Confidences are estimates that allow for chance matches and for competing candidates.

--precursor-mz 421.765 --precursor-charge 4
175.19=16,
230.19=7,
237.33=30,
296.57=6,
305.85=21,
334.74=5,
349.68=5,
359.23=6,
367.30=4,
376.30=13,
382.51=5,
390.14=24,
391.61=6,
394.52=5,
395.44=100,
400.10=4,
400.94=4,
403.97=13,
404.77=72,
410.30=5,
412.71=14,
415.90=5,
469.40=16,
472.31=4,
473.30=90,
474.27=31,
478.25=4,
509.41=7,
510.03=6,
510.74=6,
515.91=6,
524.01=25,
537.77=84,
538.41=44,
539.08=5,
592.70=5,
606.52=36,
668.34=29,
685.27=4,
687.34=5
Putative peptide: (tmt)-K(tmt)HNVHHPK(tmt) (confidence 0.95)
Modified residues: a TMT 6/10/11-plex tag on the N-terminus, a TMT 6/10/11-plex tag on K1 and a TMT 6/10/11-plex tag on K8
Calculated monoisotopic mass: 1683.0301 Da
Intensity explained: 51%
Bond coverage: 4 of 7
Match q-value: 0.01
Source protein: 60S ribosomal protein L29 (PAPYR_9767, A0ABQ8UAC0)
Order not shown by the fragments: K1-V4
Identified fragments: 376.30 -> y1, 473.30 -> y2, 237.33 -> y2++, 305.85 -> y3++, 469.40 -> b4++, 537.77 -> b5++, 606.52 -> b6++, 404.77 -> b6+++, 474.27 -> y2 M+1

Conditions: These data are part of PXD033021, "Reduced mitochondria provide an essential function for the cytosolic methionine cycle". The sample was prepared from Paratrimastix pyriformis. Experimental condition: material: cells; tmt channels: differential centrifugation subcellular fractions (LOPIT). The protease used was trypsin. Recorded with CID fragmentation (instrument: Orbitrap Fusion). The fragment scans are low resolution (about ±0.5 m/z).